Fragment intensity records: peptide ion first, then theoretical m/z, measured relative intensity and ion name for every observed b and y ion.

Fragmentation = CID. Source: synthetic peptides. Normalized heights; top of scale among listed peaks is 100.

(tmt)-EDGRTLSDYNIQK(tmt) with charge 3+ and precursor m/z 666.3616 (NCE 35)
344.185 2 b(4)^2
359.213 3 b(1)
376.276 9 y(1)
394.709 1 b(5)^2
474.240 22 b(2)
494.767 2 b(7)^2
504.334 16 y(2)
505.279 4 y(6)^2
531.261 1 b(3)
552.280 100 b(8)^2
617.418 8 y(3)
633.812 3 b(9)^2
655.861 1 y(9)^2
690.833 17 b(10)^2
731.461 4 y(4)
733.912 4 y(10)^2
747.375 7 b(11)^2
762.423 43 y(11)^2
811.405 8 b(12)^2
819.936 7 y(12)^2
894.525 40 y(5)
1009.552 1 y(6)
1103.553 2 b(8)

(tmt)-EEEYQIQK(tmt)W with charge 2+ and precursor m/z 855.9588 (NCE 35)
359.213 20 b(1)
488.255 28 b(2)
562.355 41 y(2)
617.298 58 b(3)
676.856 2 y(8)^2
690.414 45 y(3)
753.914 100 b(8)^2
780.361 31 b(4)
803.498 32 y(4)
908.420 53 b(5)
931.556 21 y(5)
1021.504 47 b(6)
1094.620 50 y(6)
1149.562 37 b(7)
1223.662 25 y(7)
1352.705 24 y(8)

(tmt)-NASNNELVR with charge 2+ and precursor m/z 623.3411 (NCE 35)
175.119 4 y(1)
258.661 2 y(4)^2
274.187 4 y(2)
344.213 38 b(1)
387.271 57 y(3)
415.250 29 b(2)
416.220 12 y(7)^2
502.282 13 b(3)
516.314 13 y(4)
616.325 20 b(4)
630.357 5 y(5)
730.368 24 b(5)
744.400 10 y(6)
831.432 50 y(7)
859.411 100 b(6)
902.469 38 y(8)
972.495 63 b(7)
1071.563 57 b(8)

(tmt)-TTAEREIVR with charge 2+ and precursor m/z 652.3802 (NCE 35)
274.187 7 y(2)
331.218 14 b(1)
336.711 4 y(5)^2
387.271 36 y(3)
394.727 7 b(5)^2
432.266 7 b(2)
436.751 4 y(7)^2
459.248 11 b(6)^2
487.275 11 y(8)^2
503.303 7 b(3)
515.790 11 b(7)^2
516.314 39 y(4)
565.324 54 b(8)^2
632.345 100 b(4)
672.415 39 y(5)
788.446 14 b(5)
801.458 4 y(6)
872.495 11 y(7)
917.489 32 b(6)
973.543 11 y(8)
1030.573 14 b(7)
1129.641 79 b(8)

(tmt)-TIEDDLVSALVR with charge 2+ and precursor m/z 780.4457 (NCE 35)
274.187 1 y(2)
331.218 12 b(1)
387.271 3 y(3)
444.302 10 b(2)
458.309 11 y(4)
545.341 16 y(5)
573.345 20 b(3)
644.409 10 y(6)
688.371 58 b(4)
757.493 100 y(7)
803.398 84 b(5)
872.520 71 y(8)
916.482 29 b(6)
987.547 28 y(9)
1015.551 23 b(7)
1102.583 8 b(8)
1116.589 28 y(10)
1173.620 9 b(9)
1229.674 27 y(11)
1286.704 15 b(10)
1385.773 16 b(11)

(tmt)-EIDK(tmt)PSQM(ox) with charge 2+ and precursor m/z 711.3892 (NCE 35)
359.213 9 b(1)
472.297 6 b(2)
472.794 18 b(4)^2
475.744 2 y(6)^2
478.197 9 y(4)
521.321 2 b(5)^2
564.837 7 b(6)^2
587.324 100 b(3)
628.866 40 b(7)^2
835.455 59 y(5)
944.582 17 b(4)
950.481 6 y(6)
1063.566 6 y(7)
1128.667 3 b(6)

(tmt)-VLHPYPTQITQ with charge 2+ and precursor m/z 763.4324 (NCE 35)
248.124 3 y(2)
329.239 6 b(1)
420.252 6 b(5)^2
442.323 15 b(2)
489.267 2 y(4)
519.303 3 b(7)^2
542.775 1 y(9)^2
579.382 58 b(3)
583.332 52 b(8)^2
639.874 77 b(9)^2
676.434 7 b(4)
687.367 36 y(6)
690.398 34 b(10)^2
839.498 100 b(5)
850.430 2 y(7)
936.550 1 b(6)
947.483 30 y(8)
1037.598 3 b(7)
1084.542 3 y(9)
1165.657 6 b(8)
1197.626 1 y(10)
1278.741 9 b(9)
1379.788 2 b(10)

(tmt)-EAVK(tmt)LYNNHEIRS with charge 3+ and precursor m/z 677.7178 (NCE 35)
262.151 1 y(2)
359.213 7 b(1)
375.235 38 y(3)
430.250 6 b(2)
443.792 17 b(4)^2
500.334 8 b(5)^2
504.278 6 y(4)
529.318 6 b(3)
573.289 2 y(9)^2
581.865 13 b(6)^2
638.887 17 b(7)^2
641.337 11 y(5)
695.908 38 b(8)^2
751.917 8 y(10)^2
755.379 11 y(6)
764.438 36 b(9)^2
801.452 7 y(11)^2
828.959 100 b(10)^2
836.970 21 y(12)^2
869.422 11 y(7)
885.501 13 b(11)^2
886.576 7 b(4)
999.660 2 b(5)
1032.486 7 y(8)
1145.570 4 y(9)
1162.724 1 b(6)

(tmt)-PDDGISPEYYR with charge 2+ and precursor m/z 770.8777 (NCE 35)
327.223 1 b(1)
442.250 31 b(2)
501.246 20 y(3)
557.277 83 b(3)
614.298 6 b(4)
727.382 24 b(5)
814.414 25 b(6)
927.457 2 y(7)
984.479 100 y(8)
1040.510 25 b(8)
1099.505 29 y(9)
1203.573 9 b(9)
1214.532 3 y(10)
1366.636 9 b(10)

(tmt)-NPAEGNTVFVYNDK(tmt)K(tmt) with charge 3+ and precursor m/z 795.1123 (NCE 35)
344.213 25 b(1)
367.270 52 y(2)^2
376.276 11 y(1)
424.784 3 y(3)^2
441.266 3 b(2)
481.805 6 y(4)^2
512.303 8 b(3)
563.337 15 y(5)^2
612.871 15 y(6)^2
641.346 18 b(4)
686.405 23 y(7)^2
698.367 6 b(5)
733.534 27 y(2)
735.940 7 y(8)^2
786.464 8 y(9)^2
812.410 7 b(6)
843.485 4 y(10)^2
848.561 7 y(3)
871.996 28 y(11)^2
913.458 12 b(7)
936.517 12 y(12)^2
962.604 17 y(4)
972.036 6 y(13)^2
1004.531 12 b(14)^2
1012.526 22 b(8)
1020.562 100 y(14)^2
1125.667 27 y(5)
1159.594 8 b(9)
1224.735 10 y(6)
1258.663 7 b(10)
1371.804 14 y(7)
1421.726 2 b(11)
1470.872 2 y(8)
1535.769 1 b(12)
1650.796 11 b(13)